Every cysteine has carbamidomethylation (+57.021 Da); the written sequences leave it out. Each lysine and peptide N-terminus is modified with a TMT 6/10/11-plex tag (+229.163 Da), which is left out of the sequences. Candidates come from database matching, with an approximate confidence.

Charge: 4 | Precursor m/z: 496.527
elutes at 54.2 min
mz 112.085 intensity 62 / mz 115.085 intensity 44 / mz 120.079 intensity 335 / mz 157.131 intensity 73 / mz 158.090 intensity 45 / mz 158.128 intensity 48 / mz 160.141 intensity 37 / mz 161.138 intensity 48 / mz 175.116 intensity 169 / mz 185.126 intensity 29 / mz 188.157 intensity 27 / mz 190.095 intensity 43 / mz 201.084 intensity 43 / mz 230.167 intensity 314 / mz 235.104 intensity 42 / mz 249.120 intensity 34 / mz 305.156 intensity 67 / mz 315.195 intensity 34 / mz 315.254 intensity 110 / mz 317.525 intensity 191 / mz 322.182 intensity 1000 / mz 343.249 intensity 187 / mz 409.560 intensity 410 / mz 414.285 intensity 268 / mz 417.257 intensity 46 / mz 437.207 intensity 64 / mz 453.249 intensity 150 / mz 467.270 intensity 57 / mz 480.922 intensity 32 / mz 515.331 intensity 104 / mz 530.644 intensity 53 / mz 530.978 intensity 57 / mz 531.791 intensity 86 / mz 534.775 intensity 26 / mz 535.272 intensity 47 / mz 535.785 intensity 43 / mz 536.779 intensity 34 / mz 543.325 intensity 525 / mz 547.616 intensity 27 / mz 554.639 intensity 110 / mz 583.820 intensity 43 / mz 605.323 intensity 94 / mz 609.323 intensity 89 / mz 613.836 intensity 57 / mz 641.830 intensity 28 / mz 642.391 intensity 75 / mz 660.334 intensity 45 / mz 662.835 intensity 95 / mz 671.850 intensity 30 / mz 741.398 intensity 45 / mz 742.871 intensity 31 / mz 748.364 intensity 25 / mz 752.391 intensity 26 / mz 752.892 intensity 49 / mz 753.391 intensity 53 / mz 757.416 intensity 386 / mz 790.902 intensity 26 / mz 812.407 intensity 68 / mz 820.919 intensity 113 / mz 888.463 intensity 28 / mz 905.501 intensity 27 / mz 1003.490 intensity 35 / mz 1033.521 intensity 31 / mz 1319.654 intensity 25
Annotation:
mz,ion
175.116,y1 +R
322.182,y2 +F
437.207,y3 +D
317.525,y5^3 +KR
613.836,y7^2 +FE
409.560,y7^3
480.922,y9^3 +VD
820.919,y11^2 +AE
547.616,y11^3
343.249,b1 +I
414.285,b2 +A
543.325,b3 +E
642.391,b4 +V
757.416,b5 +D
1033.521,b7 +FE
554.639,b10^3 +KRD
158.090,y1-NH3
305.156,y2-NH3
467.270,y5-NH3^2
531.791,y6-NH3^2
605.323,y7-NH3^2
662.835,y8-NH3^2
812.407,y11-NH3^2
315.254,a1
515.331,a3
201.084,internal AE
112.085,imm(R-NH3)
120.079,imm(F)
230.167,tag ion
Candidate sequences:
- IAEVDFEKRDFR (near certain)
Calculated monoisotopic mass: 1982.0991 Da
Share of listed intensity explained: 77%
Cleavages seen: 9 of 11
From protein: DnaJ homolog subfamily C member 7 (Dnajc7, Q9QYI3)
Position in protein: 148-159
Organism: Mus musculus

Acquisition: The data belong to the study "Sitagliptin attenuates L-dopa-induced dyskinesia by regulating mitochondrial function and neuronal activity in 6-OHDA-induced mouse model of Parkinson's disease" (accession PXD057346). This one is from Mus musculus. Recorded for this sample: run type: fraction series; material: striatum; mixed conditions: vehicle + L-dopa and sitagliptin + L-dopa; fraction: fraction 01. The proteins underwent trypsin digestion. Instrument: Orbitrap Exploris 240 (fragmentation by HCD).